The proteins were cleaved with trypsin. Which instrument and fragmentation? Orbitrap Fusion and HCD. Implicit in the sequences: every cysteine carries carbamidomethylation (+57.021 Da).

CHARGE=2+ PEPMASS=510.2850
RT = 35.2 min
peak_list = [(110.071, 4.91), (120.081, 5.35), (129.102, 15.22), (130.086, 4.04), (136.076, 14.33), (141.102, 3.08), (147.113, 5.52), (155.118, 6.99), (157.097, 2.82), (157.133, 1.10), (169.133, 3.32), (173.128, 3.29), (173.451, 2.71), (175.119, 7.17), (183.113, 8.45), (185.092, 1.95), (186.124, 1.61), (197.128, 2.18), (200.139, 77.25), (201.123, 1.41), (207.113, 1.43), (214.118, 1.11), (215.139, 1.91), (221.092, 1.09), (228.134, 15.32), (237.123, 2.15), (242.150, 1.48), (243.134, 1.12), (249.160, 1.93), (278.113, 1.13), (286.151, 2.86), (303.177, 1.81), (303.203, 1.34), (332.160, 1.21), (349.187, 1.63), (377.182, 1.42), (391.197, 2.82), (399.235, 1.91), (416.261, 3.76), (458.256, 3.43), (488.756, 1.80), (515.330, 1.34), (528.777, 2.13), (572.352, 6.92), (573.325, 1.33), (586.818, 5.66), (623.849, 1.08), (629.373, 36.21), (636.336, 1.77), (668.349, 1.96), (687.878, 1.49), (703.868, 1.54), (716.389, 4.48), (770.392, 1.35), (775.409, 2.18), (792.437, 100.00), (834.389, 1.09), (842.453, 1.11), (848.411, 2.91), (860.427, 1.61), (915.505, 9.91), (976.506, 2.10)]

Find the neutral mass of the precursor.
Neutral mass = 2 × (m/z − 1.00728) = 1018.555 Da.

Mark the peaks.
int GV-CO 129.10
immonium Y 136.08
int GV 157.10
y1 175.12
a2 200.14
int GGV 214.12
int YG 221.09
b2 228.13
int IQ 242.15
int YGG 278.11
y2-NH3 286.15
y2 303.18
int YGGV 377.18
b3 391.20
y3-NH3 399.24
y3 416.26
y4 515.33
y5 572.35
y6 629.37
y7-NH3 775.41
y7 792.44

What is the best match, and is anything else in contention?
1) NIYGGVIQR - secure, 99%

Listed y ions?
y1, y2, y3, y4, y5, y6 and y7.

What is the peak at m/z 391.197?
The ion b3 accounts for m/z 391.197: the first 3 residues (NIY), charge 1+.

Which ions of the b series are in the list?
b2 and b3.